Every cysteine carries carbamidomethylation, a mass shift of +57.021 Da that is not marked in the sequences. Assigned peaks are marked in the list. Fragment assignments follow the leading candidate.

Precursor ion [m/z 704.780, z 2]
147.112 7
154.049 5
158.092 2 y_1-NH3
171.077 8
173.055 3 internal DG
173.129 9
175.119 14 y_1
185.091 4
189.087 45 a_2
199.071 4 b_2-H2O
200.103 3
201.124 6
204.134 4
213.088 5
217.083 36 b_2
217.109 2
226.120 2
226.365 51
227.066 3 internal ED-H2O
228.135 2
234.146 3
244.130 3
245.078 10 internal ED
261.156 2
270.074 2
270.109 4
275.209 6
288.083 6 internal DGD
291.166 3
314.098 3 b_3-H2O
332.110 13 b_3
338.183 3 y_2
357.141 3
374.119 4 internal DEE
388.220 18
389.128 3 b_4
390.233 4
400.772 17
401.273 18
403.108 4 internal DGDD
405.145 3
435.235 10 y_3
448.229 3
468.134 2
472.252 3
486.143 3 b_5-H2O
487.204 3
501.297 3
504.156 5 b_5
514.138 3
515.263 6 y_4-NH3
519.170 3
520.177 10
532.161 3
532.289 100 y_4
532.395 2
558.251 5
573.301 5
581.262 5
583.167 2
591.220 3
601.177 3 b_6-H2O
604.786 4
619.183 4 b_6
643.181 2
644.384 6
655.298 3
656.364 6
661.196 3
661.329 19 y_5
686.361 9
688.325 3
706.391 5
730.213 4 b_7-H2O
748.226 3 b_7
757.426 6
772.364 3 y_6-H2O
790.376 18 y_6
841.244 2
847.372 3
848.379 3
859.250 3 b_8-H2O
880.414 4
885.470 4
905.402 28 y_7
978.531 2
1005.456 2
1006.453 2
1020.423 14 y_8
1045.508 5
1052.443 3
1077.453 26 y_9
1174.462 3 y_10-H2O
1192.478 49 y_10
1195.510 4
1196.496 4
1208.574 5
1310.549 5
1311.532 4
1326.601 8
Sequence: SEDGDDEEPPYR
Certainty: 99%
Runners-up: nothing close
Modifications: none; Formula: C57H81N15O27; Calculated monoisotopic mass: 1407.5426 Da; Intensity explained: 56%; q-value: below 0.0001; Protein match: SAM and SH3 domain-containing protein 1 (SASH1, O94885); Position in protein: 541-552; Species: Homo sapiens

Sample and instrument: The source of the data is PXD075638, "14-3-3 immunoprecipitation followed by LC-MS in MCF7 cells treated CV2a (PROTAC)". Species of origin: Homo sapiens. Experimental condition: strain: MCF7; material: cells; extract: pan-14-3-3 immunoprecipitation. Protein digestion was performed with trypsin. Fragmentation by HCD; spectra measured on Orbitrap Exploris 480.